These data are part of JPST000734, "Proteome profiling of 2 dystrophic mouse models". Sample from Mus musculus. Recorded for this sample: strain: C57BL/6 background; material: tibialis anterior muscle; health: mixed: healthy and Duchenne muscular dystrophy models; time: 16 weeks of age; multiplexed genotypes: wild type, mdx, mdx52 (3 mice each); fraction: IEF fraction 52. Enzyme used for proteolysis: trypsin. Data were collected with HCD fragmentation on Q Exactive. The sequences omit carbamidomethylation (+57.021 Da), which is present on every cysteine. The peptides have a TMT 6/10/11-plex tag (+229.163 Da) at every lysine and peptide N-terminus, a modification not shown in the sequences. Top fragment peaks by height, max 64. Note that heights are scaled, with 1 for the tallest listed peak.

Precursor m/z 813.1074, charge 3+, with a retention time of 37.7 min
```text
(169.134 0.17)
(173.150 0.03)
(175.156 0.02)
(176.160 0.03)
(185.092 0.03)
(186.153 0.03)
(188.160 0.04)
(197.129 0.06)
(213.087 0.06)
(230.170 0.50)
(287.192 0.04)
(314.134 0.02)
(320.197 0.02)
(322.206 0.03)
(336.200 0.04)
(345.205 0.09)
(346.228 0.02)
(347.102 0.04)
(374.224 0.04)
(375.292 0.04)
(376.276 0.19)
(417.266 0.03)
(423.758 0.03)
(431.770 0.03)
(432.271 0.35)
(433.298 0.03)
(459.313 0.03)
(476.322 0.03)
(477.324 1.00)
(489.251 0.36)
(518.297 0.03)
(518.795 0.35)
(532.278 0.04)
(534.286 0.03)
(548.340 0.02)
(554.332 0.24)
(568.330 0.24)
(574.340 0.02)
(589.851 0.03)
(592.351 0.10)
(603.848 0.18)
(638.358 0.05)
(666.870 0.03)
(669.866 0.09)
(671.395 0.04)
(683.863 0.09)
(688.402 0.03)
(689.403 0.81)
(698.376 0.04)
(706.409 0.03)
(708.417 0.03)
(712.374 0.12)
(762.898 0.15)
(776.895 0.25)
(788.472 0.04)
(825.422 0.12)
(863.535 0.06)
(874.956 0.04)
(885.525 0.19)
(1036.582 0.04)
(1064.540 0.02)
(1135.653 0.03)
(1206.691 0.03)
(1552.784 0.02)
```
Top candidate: GSDKW[+3.9949]VACGEPVPDTK (90%)
PTMs: oxidation to kynurenine on W5
Formula: C98[13C]12H176N23[15N]3O33S
Matched intensity: 77%
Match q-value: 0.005
Source protein: Titin (Ttn, A2ASS6)
Protein's organism: Mus musculus
Order taken from the database: none
Peak assignments:
```text
(169.134 0.17) = internal PV-CO
(173.150 0.03) = n/a
(175.156 0.02) = n/a
(176.160 0.03) = n/a
(185.092 0.03) = internal PD-CO
(186.153 0.03) = n/a
(188.160 0.04) = n/a
(197.129 0.06) = internal PV
(213.087 0.06) = internal PD
(230.170 0.50) = tag ion
(287.192 0.04) = b1
(314.134 0.02) = internal PDT
(320.197 0.02) = n/a
(322.206 0.03) = n/a
(336.200 0.04) = y4-H2O^2+
(345.205 0.09) = y4^2+
(346.228 0.02) = a2
(347.102 0.04) = internal CGE
(374.224 0.04) = b2
(375.292 0.04) = n/a
(376.276 0.19) = y1
(417.266 0.03) = n/a
(423.758 0.03) = b4^2+
(431.770 0.03) = n/a
(432.271 0.35) = n/a
(433.298 0.03) = n/a
(459.313 0.03) = y2-H2O
(476.322 0.03) = n/a
(477.324 1.00) = y2
(489.251 0.36) = b3
(518.297 0.03) = n/a
(518.795 0.35) = b5^2+
(532.278 0.04) = n/a
(534.286 0.03) = n/a
(548.340 0.02) = internal KW[+3.9949]
(554.332 0.24) = n/a
(568.330 0.24) = b6^2+
(574.340 0.02) = y3-H2O
(589.851 0.03) = n/a
(592.351 0.10) = y3
(603.848 0.18) = b7^2+
(638.358 0.05) = n/a
(666.870 0.03) = n/a
(669.866 0.09) = n/a
(671.395 0.04) = y4-H2O
(683.863 0.09) = b8^2+
(688.402 0.03) = n/a
(689.403 0.81) = y4
(698.376 0.04) = n/a
(706.409 0.03) = n/a
(708.417 0.03) = n/a
(712.374 0.12) = b9^2+
(762.898 0.15) = n/a
(776.895 0.25) = b10^2+
(788.472 0.04) = y5
(825.422 0.12) = b11^2+
(863.535 0.06) = n/a
(874.956 0.04) = b12^2+
(885.525 0.19) = y6
(1036.582 0.04) = b5
(1064.540 0.02) = n/a
(1135.653 0.03) = b6
(1206.691 0.03) = b7
(1552.784 0.02) = b10
```